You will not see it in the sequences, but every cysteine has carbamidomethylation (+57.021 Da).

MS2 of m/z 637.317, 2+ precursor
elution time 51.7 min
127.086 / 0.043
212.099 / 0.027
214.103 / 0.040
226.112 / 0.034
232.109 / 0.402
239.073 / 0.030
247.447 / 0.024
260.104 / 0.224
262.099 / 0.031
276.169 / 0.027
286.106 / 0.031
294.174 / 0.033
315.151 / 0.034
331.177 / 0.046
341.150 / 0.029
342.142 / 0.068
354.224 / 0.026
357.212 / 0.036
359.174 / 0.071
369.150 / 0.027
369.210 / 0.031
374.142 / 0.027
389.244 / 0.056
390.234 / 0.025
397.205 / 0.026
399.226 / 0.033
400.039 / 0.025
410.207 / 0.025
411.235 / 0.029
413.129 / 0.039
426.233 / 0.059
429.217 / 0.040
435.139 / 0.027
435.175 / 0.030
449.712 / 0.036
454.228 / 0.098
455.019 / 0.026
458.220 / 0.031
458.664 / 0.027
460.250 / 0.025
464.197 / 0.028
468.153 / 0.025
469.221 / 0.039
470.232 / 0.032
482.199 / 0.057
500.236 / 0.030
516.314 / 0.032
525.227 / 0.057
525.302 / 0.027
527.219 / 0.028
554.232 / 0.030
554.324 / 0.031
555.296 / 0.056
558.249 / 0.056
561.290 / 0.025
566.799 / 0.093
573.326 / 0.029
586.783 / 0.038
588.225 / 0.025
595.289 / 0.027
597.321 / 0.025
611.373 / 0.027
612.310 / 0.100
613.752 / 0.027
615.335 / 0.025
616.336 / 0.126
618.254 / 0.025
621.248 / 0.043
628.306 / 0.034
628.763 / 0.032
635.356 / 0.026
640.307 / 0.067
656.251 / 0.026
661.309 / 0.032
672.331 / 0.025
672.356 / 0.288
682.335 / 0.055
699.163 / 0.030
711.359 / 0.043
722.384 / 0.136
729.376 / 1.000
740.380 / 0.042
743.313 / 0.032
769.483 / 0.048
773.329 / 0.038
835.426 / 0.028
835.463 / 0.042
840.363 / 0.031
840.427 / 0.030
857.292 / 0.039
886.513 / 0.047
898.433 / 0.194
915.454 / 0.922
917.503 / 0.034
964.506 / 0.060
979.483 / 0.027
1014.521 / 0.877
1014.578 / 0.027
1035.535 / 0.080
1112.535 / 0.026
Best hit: CVVWGGPELEK (prob. 99%)
Chemical formula: C57H88N14O17S
Monoisotopic mass: 1272.6173 Da
Matched intensity: 56%
Neutral mass: 1272.619 Da
Order not fixed by the main ion series: C1-V2, P7-E8, L9-K11
Ions assigned:
* 729.376 = y7
* 915.454 = y8
* 1014.521 = y9
* 232.109 = a2
* 672.356 = y6
* 260.104 = b2
* 898.433 = y8-NH3
* 359.174 = b3
* 389.244 = y3
* 331.177 = a3
* 711.359 = y7-H2O
* 449.712 = y8-NH3++
* 628.306 = precursor-H2O++
* 397.205 = int(GPEL)
* 597.321 = y5-H2O
* 615.335 = y5

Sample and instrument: Peptides were generated by digestion with trypsin. For these measurements the instrument was timsTOF Pro.